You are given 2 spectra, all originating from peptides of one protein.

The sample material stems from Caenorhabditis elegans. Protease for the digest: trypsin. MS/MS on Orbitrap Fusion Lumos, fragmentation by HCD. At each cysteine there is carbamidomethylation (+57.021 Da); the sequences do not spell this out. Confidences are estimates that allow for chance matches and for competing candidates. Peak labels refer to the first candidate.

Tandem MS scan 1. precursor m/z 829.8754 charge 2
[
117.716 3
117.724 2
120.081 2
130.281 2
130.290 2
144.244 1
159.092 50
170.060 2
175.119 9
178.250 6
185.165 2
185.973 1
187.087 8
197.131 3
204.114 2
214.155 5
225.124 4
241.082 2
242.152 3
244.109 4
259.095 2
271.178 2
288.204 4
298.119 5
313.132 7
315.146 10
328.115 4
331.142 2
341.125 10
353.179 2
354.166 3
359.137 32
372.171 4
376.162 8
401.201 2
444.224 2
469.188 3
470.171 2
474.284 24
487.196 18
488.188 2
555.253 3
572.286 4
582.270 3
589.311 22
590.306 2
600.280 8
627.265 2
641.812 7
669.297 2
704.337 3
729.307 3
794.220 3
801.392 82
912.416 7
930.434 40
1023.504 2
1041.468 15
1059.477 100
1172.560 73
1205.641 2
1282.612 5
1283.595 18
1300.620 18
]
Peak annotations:
159.092	W immonium
175.119	y(1)
214.155	int(QI-CO)
241.082	int(EE-H2O)
242.152	int(QI)
244.109	int(GW)
259.095	int(EE)
271.178	y(2)-NH3
288.204	y(2)
315.146	int(WQ)
328.115	int(PDD)
331.142	a(3)
341.125	b(3)-H2O
359.137	b(3)
372.171	int(GWQ)
401.201	y(6)(2+)
469.188	b(4)-H2O
470.171	b(4)-NH3
474.284	y(3)
487.196	b(4)
572.286	y(4)-NH3
582.270	b(5)-H2O
589.311	y(4)
600.280	b(5)
641.812	y(10)-H2O(2+)
704.337	y(5)
801.392	y(6)
912.416	y(7)-H2O
930.434	y(7)
1041.468	y(8)-H2O
1059.477	y(8)
1172.560	y(9)
1282.612	y(10)-H2O
1283.595	y(10)-NH3
1300.620	y(10)
Plausible peptides:
1) DGWQIEEPDDWLR (confidence 0.99)

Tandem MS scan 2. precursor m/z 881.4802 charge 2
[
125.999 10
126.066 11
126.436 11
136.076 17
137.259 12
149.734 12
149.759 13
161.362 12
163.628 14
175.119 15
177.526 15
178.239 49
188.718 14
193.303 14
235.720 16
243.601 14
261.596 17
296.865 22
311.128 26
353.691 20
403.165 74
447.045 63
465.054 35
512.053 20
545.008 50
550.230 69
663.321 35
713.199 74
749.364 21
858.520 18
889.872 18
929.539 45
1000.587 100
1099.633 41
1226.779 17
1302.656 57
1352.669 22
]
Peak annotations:
136.076	Y immonium
175.119	y(1)
403.165	b(3)
550.230	b(4)
663.321	b(5)
858.520	y(7)
929.539	y(8)
1000.587	y(9)
1099.633	y(10)
Plausible peptides:
1) [Gln->pyro-Glu]-QQYFLVAATLQDIIR (confidence 0.99)

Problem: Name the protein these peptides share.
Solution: Alpha-1,4 glucan phosphorylase (pygl-1, Q9N5U1).

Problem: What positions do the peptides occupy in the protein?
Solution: DGWQIEEPDDWLR (207-219), QQYFLVAATLQDIIR (330-344).

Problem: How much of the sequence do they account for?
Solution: The peptides include 28 of the 882 residues of the protein (3%).